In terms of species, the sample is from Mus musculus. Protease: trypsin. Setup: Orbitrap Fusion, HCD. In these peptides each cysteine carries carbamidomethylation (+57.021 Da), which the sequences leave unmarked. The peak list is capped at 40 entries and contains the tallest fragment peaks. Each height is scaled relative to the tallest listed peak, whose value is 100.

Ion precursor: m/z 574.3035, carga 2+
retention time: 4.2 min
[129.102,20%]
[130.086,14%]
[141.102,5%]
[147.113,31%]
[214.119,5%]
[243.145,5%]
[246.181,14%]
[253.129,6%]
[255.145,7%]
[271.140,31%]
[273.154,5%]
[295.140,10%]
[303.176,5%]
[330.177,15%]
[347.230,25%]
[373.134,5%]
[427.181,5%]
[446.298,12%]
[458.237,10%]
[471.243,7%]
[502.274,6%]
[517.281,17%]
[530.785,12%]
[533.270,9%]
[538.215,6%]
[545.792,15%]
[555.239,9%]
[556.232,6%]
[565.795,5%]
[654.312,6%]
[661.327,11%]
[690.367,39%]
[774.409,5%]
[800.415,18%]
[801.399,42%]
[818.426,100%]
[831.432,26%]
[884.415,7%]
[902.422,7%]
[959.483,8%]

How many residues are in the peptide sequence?
The peptide is 9 residues long.

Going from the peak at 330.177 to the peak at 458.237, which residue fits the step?
The residue matching the gap of 128.060 is glutamine (Q), residue mass 128.059.

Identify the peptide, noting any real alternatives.
* SK[GG]QDEVTVK (confidence 0.99)

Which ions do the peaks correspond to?
y1-H2O (129.102), y1-NH3 (130.086), y1 (147.113), y2 (246.181), b2 (330.177), y3 (347.230), int. QDE (373.134), y4 (446.298), b3 (458.237), y8^2+ (530.785), b4-NH3 (556.232), y6 (690.367), y7-H2O (800.415), y7-NH3 (801.399), y7 (818.426), b7-H2O (884.415), b7 (902.422)

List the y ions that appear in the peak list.
y1, y2, y3, y4, y6, y7 and y8.

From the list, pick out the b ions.
b2, b3 and b7.

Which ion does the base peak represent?
m/z 818.426 is y7: the last 7 residues (QDEVTVK), charge 1+.